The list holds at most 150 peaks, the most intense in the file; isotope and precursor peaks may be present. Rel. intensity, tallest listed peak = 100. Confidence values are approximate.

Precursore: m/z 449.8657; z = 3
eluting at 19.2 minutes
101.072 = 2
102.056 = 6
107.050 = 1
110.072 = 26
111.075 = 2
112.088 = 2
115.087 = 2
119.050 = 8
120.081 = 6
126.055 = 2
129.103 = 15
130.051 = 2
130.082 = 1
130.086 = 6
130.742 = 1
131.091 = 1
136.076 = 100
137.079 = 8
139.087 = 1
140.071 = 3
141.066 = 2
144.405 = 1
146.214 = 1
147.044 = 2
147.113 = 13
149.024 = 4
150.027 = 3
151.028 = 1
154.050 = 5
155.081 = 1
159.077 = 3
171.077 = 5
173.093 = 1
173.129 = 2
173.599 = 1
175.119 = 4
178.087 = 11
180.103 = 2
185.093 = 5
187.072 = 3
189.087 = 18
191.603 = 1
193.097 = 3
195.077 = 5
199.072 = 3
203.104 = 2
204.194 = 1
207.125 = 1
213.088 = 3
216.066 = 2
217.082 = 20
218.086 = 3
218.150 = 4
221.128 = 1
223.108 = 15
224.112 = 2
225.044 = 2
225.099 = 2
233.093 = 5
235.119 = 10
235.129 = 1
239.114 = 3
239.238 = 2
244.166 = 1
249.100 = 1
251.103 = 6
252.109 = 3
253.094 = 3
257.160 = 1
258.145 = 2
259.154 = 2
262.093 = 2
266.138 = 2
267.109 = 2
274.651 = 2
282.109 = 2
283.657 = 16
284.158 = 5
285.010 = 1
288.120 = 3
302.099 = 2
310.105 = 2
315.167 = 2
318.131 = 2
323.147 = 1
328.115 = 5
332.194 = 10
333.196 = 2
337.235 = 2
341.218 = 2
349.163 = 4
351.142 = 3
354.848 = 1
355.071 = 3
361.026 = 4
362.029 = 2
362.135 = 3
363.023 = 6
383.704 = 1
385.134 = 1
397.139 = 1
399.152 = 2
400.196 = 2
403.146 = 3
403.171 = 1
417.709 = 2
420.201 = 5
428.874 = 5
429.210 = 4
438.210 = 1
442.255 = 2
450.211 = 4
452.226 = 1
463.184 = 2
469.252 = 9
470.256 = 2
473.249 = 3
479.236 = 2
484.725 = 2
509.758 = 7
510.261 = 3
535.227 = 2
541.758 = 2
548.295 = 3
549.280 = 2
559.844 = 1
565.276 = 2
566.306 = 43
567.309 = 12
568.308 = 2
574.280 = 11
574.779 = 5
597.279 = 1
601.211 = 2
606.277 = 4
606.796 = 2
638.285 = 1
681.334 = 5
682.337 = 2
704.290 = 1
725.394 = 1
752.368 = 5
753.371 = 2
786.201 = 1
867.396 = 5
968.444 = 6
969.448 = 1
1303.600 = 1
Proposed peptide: YSETDADPHNAK
Est. probability: 0.99
Modified residues: none
Elemental formula: C56H82N16O23
Error: +1.0 ppm
Matched intensity: 66%
Observed mass: 1346.575 Da
Annotated peaks: 147.11: y(1); 218.15: y(2); 332.19: y(3); 469.25: y(4); 235.13: y(4) 2+; 566.31: y(5); 283.66: y(5) 2+; 681.33: y(6); 752.37: y(7); 867.40: y(8); 968.44: y(9); 484.73: y(9) 2+; 251.10: b(2); 129.10: y(1)-H2O; 130.09: y(1)-NH3; 315.17: y(3)-NH3; 452.23: y(4)-NH3; 549.28: y(5)-NH3; 233.09: b(2)-H2O; 362.14: b(3)-H2O; 463.18: b(4)-H2O; 223.11: a(2); 159.08: int. DA-CO; 185.09: int. DP-CO; 187.07: int. DA; 189.09: int. SE-CO; 199.07: int. SE-H2O; 207.13: int. PH-CO; 213.09: int. DP; 217.08: int. SE; 235.12: int. PH; 252.11: int. HN; 288.12: int. TDA; 302.10: int. DAD; 318.13: int. SET; 323.15: int. HNA; 349.16: int. PHN; 399.15: int. DADP; 403.15: int. TDAD; 420.20: int. PHNA; 102.06: Imm-E; 110.07: Imm-H; 136.08: Imm-Y; 111.08: Imm-H M+1; 131.09: y(1)-NH3 M+1; 137.08: Imm-Y M+1; 218.09: int. SE M+1; 224.11: a(2) M+1; 284.16: y(5) 2+ M+1; 333.20: y(3) M+1; 470.26: y(4) M+1; 567.31: y(5) M+1; 568.31: y(5) M+2; 682.34: y(6) M+1; 753.37: y(7) M+1; 969.45: y(9) M+1

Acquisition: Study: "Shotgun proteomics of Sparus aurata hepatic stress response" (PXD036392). The sample analysed here came from Sparus aurata. Recorded for this sample: material: liver; trial: overcrowding; time: 54 days. Proteins were digested with trypsin. Which instrument? Q Exactive.